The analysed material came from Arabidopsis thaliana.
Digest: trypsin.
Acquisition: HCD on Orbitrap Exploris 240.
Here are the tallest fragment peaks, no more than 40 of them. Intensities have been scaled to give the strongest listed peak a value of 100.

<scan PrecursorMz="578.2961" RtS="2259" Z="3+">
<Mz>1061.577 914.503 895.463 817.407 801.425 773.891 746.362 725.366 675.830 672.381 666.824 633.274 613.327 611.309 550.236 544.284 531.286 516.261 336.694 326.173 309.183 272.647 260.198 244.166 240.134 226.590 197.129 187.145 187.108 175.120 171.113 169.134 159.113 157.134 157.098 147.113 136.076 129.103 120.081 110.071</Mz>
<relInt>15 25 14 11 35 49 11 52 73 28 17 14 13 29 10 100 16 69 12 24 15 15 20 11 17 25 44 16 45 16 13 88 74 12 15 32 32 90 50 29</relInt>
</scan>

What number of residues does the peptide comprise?
It has 15 residues.

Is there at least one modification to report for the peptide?
Yes. On the peptide: carbamidomethylation on C6.

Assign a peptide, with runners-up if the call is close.
VSPVEC[+57.0215]FLEKPNTGR
Probability: 0.99

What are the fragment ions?
* 544.284 = y5
* 169.134 = int. PV-28
* 159.113 = a2
* 675.830 = y11^2
* 516.261 = y13^3
* 725.366 = y12^2
* 120.081 = immonium F
* 773.891 = y13^2
* 187.108 = b2
* 197.129 = int. PV
* 801.425 = y7
* 611.309 = y10^2
* 672.381 = y6
* 914.503 = y8
* 326.173 = int. PVE
* 666.824 = y11-18^2
* 175.120 = y1
* 1061.577 = y9
* 272.647 = y5^2
* 633.274 = int. PVEC[+57.0215]F
* 336.694 = y6^2
* 817.407 = y14^2
* 746.362 = int. PVEC[+57.0215]FL
* 550.236 = int. EC[+57.0215]FL